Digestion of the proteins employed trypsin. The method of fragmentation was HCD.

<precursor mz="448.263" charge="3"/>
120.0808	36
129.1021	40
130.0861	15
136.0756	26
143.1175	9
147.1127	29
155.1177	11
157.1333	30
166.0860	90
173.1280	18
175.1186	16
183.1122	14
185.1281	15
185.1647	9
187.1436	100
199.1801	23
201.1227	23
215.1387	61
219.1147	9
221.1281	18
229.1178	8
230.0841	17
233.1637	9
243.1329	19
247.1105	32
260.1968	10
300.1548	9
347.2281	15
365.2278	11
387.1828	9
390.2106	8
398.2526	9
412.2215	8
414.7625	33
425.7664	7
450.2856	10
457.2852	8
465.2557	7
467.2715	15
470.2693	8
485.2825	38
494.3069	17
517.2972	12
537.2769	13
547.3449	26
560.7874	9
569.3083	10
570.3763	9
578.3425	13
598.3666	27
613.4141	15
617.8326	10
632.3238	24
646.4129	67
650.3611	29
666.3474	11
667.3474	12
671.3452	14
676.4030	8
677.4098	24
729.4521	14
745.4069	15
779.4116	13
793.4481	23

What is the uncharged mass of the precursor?
From (m/z − 1.00728) × 3 we get 1341.767 Da.

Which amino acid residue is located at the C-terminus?
K, that is, lysine.

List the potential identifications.
RIQSLLDIQEK
Est. probability: 99%

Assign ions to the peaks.
129.1021 → y1-H2O
130.0861 → y1-NH3
147.1127 → y1
387.1828 → y3-NH3
398.2526 → b3
457.2852 → a4
467.2715 → b4-H2O
485.2825 → b4
517.2972 → y4
598.3666 → b5
632.3238 → y5
745.4069 → y6

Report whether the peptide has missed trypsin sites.
Yes, 1; the enzyme did not cut after R1.

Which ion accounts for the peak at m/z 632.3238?
You are looking at y5 at m/z 632.3238, which corresponds to the last 5 residues (DIQEK), charge 1+.